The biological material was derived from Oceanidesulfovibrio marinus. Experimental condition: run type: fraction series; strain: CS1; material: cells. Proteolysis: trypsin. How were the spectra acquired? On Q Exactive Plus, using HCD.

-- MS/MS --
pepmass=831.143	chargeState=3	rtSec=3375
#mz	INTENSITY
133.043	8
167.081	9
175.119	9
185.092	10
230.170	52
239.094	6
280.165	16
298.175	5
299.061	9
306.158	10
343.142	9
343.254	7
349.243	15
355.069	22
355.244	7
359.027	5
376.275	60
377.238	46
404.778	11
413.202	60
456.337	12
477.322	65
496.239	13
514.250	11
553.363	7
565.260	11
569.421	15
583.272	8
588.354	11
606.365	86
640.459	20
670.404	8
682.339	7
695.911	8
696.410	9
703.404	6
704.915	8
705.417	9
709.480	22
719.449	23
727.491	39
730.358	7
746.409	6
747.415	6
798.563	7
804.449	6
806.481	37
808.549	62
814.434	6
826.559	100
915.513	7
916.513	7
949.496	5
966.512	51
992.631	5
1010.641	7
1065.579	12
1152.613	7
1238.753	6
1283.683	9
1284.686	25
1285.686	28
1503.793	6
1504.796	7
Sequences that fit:
#1 [TMT6plex]-LIIASVPSLDTSVC[Carbamidomethyl]SIETK[TMT6plex] (0.80)
#2 [TMT6plex]-LIIASVPSLDTSVC[Carbamidomethyl]SLETK[TMT6plex] (0.20)
Leucine and isoleucine cannot be told apart here.
Measured neutral mass: 2490.407 Da
Peak assignments (best match):
Imm-C(cam): 133.04
internal-PS-H2O: 167.08
internal-PS: 185.09
tag ion: 230.17
internal-PSL-H2O: 280.17
internal-PSL: 298.18
b1: 343.25
y1: 376.28
internal-PSLD: 413.20
b2: 456.34
y2: 477.32
internal-PSLDT: 514.25
b3: 569.42
y3-H2O: 588.35
y3: 606.37
b4: 640.46
b5-H2O: 709.48
y4: 719.45
b5: 727.49
a6: 798.56
y5: 806.48
b6-H2O: 808.55
b6: 826.56
y6: 966.51
b8-H2O: 992.63
b8: 1010.64
y7: 1065.58
y8: 1152.61
b10: 1238.75